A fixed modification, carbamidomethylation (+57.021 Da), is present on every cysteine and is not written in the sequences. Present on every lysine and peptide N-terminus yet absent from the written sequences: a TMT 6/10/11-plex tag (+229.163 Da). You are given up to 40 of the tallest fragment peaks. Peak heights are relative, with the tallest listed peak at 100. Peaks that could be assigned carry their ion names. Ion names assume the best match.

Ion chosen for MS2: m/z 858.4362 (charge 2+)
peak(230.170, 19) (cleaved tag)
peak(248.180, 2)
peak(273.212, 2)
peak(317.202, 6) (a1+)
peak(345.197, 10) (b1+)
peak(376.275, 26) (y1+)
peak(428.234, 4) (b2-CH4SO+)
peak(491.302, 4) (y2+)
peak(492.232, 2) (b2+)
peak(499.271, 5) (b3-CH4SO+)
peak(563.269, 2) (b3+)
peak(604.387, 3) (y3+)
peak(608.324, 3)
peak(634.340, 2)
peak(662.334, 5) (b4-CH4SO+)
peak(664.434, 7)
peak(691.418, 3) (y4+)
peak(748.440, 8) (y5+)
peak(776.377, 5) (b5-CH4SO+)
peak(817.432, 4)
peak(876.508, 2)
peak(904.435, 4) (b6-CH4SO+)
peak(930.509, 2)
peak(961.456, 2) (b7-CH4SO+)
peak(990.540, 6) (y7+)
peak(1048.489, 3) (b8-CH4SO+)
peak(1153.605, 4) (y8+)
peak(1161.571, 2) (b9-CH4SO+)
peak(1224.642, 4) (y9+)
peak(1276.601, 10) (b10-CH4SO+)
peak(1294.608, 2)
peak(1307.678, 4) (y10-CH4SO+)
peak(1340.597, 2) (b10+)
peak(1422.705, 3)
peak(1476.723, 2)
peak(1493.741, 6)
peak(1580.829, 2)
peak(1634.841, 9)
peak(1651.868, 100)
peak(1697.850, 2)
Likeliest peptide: DM[+15.9949]AYNQGSLDK (prob. 99%)
Formula: C67[13C]8H120N16[15N]2O25S; Calculated mass: 1714.8602 Da; Error: -1.4 ppm; Intensity explained: 49%; Cleavages seen: 9 of 10; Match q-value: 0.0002; Order not fixed by the main ion series: N5-Q6

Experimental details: The biological source of the sample is Staphylococcus aureus. Recorded for this sample: tmt mix: ticagrelor doses and temperatures (2D thermal proteome profiling). For digestion, trypsin was used. The mass spectrometer used for acquisition was Q Exactive.